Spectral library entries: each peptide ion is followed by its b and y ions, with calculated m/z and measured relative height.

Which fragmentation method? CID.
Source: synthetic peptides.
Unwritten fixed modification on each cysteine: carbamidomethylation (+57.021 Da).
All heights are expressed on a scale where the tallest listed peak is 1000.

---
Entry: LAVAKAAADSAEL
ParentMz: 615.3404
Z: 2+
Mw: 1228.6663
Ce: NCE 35
mass_to_charge: [185.1284, 261.1445, 284.1969, 332.1816, 355.2340, 419.2137, 473.7456, 483.3289, 485.2718, 523.2798, 534.2406, 549.7931, 554.3661, 558.7984, 605.2777, 625.4032, 676.3148, 696.4403, 747.3519, 811.4672, 875.4469, 898.4993, 946.4840, 969.5364, 1045.5524, 1098.5790]
relInt: [20, 40, 40, 20, 40, 70, 50, 50, 60, 100, 160, 1000, 70, 40, 200, 230, 30, 260, 50, 170, 50, 50, 70, 240, 40, 70]
label: ["b2", "y2", "b3", "y3", "b4", "y4", "y10²⁺", "b5", "b11²⁺", "y11²⁺", "y5", "b12²⁺", "b6", "y12²⁺", "y6", "b7", "y7", "b8", "y8", "b9", "y9", "b10", "y10", "b11", "y11", "b12"]

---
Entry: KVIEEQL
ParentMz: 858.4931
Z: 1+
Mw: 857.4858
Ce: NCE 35
mass_to_charge: [260.1605, 341.2547, 389.2031, 470.2973, 518.2457, 599.3399, 631.3297, 727.3985, 730.3981]
relInt: [20, 90, 70, 240, 50, 670, 170, 1000, 60]
label: ["y2", "b3", "y3", "b4", "y4", "b5", "y5", "b6", "y6"]

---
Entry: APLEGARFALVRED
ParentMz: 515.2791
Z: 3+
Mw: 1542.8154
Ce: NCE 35
mass_to_charge: [169.0972, 282.1812, 411.2238, 421.7296, 457.2481, 468.2453, 503.2774, 539.2824, 567.3067, 631.8280, 688.3701, 705.8962, 736.8964]
relInt: [31, 16, 47, 31, 94, 16, 31, 47, 344, 719, 1000, 31, 156]
label: ["b2", "b3", "b4", "b8²⁺", "b9²⁺", "b5", "y8²⁺", "b6", "y10²⁺", "y11²⁺", "y12²⁺", "b13²⁺", "y13²⁺"]

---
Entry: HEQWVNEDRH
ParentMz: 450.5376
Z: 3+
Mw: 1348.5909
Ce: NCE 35
mass_to_charge: [156.0768, 156.5926, 214.1060, 267.1088, 278.6273, 291.1270, 312.1779, 335.6488, 340.6612, 385.1830, 395.1674, 397.6826, 427.2048, 462.2039, 478.2227, 542.2520, 556.2474, 581.2466, 597.7679, 606.7733, 670.2903, 680.3151, 769.3588, 794.3580, 1038.4275]
relInt: [138, 17, 69, 103, 103, 259, 86, 793, 121, 103, 172, 34, 310, 17, 34, 52, 259, 741, 345, 190, 1000, 241, 52, 34, 34]
label: ["y1", "y2²⁺", "y3²⁺", "b2", "y4²⁺", "b4²⁺", "y2", "y5²⁺", "b5²⁺", "y6²⁺", "b3", "b6²⁺", "y3", "b7²⁺", "y7²⁺", "y8²⁺", "y4", "b4", "b9²⁺", "y9²⁺", "y5", "b5", "y6", "b6", "b8"]

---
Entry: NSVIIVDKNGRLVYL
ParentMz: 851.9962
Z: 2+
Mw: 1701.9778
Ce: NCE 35
mass_to_charge: [295.1652, 301.1506, 394.2336, 414.2347, 481.7927, 492.2797, 507.3177, 527.3188, 539.3062, 588.8404, 598.8409, 626.3872, 645.3824, 655.3830, 663.4188, 701.9245, 704.9172, 720.4403, 741.4141, 751.4587, 786.4489, 794.9747, 834.4832, 869.5091, 962.5782, 983.5520, 1040.5735, 1077.6051, 1176.6736, 1196.6746, 1289.7576, 1309.7587, 1402.8417, 1408.8270, 1501.9100]
relInt: [40, 400, 20, 310, 20, 30, 20, 180, 20, 30, 140, 110, 150, 140, 70, 200, 420, 510, 170, 220, 430, 160, 1000, 40, 590, 70, 30, 660, 630, 80, 520, 20, 220, 50, 10]
label: ["y2", "b3", "y3", "b4", "y8²⁺", "b9²⁺", "y4", "b5", "y9²⁺", "y10²⁺", "b11²⁺", "b6", "y11²⁺", "b12²⁺", "y5", "y12²⁺", "b13²⁺", "y6", "b7", "y13²⁺", "b14²⁺", "y14²⁺", "y7", "b8", "y8", "b9", "b10", "y9", "y10", "b11", "y11", "b12", "y12", "b13", "y13"]

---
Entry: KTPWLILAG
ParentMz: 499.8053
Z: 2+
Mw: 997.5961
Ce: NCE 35
mass_to_charge: [147.0764, 230.1499, 260.1605, 370.2287, 373.2445, 426.7707, 462.2893, 486.3286, 513.2820, 626.3661, 739.4501, 769.4607, 852.5342]
relInt: [30, 20, 110, 20, 120, 150, 1000, 50, 30, 170, 300, 80, 260]
label: ["y2", "b2", "y3", "b6²⁺", "y4", "b7²⁺", "b8²⁺", "y5", "b4", "b5", "b6", "y7", "b7"]

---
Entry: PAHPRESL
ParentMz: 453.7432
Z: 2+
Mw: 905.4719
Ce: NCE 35
mass_to_charge: [169.0972, 306.1561, 344.6799, 369.6983, 388.1959, 405.2169, 504.2776, 601.3304, 738.3893, 809.4265]
relInt: [30, 190, 30, 1000, 50, 90, 10, 740, 150, 20]
label: ["b2", "b3", "b6²⁺", "y6²⁺", "b7²⁺", "y7²⁺", "y4", "y5", "y6", "y7"]

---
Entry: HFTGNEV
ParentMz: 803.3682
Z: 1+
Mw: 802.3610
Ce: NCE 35
mass_to_charge: [285.1346, 361.1718, 386.1823, 418.1932, 443.2037, 519.2409, 557.2466, 666.3093, 686.2892]
relInt: [330, 20, 80, 10, 70, 440, 270, 240, 1000]
label: ["b2", "y3", "b3", "y4", "b4", "y5", "b5", "y6", "b6"]

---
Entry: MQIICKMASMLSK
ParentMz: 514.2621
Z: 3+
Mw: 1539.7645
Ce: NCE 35
mass_to_charge: [234.1448, 260.1064, 283.1544, 373.1904, 384.1931, 387.7037, 448.2406, 453.2239, 478.2694, 486.2745, 488.7425, 528.2559, 532.2585, 565.3014, 584.7980, 597.7787, 636.3385, 641.3400, 646.3051, 654.3207, 697.8368, 705.3693, 767.3790, 774.4001, 895.4740]
relInt: [20, 150, 20, 50, 30, 20, 40, 20, 30, 140, 50, 70, 20, 80, 260, 20, 90, 1000, 20, 10, 80, 260, 50, 20, 10]
label: ["y2", "b2", "y5²⁺", "b3", "y7²⁺", "b6²⁺", "y8²⁺", "b7²⁺", "y4", "b4", "b8²⁺", "y9²⁺", "b9²⁺", "y5", "y10²⁺", "b10²⁺", "y6", "y11²⁺", "b5", "b11²⁺", "b12²⁺", "y12²⁺", "y7", "b6", "y8"]

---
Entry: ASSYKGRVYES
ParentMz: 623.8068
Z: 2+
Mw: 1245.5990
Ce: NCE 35
mass_to_charge: [235.0925, 246.1084, 269.1370, 327.1663, 375.6983, 398.1558, 409.1718, 419.7245, 425.2325, 501.2562, 506.7642, 537.2667, 544.7722, 571.2855, 588.2882, 594.2882, 653.3253, 710.3468, 750.3893, 838.4418, 849.4577, 1001.5051, 1012.5211, 1088.5371, 1175.5691]
relInt: [57, 11, 23, 23, 68, 23, 57, 193, 57, 352, 227, 102, 636, 818, 568, 170, 91, 1000, 91, 500, 273, 205, 136, 80, 11]
label: ["y2", "b3", "b5²⁺", "y5²⁺", "b7²⁺", "y3", "b4", "y7²⁺", "b8²⁺", "y8²⁺", "b9²⁺", "b5", "y9²⁺", "b10²⁺", "y10²⁺", "b6", "y5", "y6", "b7", "y7", "b8", "y8", "b9", "y9", "y10"]

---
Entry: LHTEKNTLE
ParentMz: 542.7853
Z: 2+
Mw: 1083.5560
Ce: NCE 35
mass_to_charge: [241.1239, 251.1503, 261.1445, 352.1979, 362.1922, 412.7167, 469.2587, 476.2351, 481.2405, 486.2433, 604.3301, 609.3355, 723.3784, 733.3727, 824.4261, 834.4203, 937.5101]
relInt: [20, 500, 40, 70, 20, 70, 660, 50, 80, 380, 40, 40, 40, 150, 80, 1000, 170]
label: ["b4²⁺", "b2", "y2", "b3", "y3", "b7²⁺", "b8²⁺", "y4", "b4", "y8²⁺", "y5", "b5", "b6", "y6", "b7", "y7", "b8"]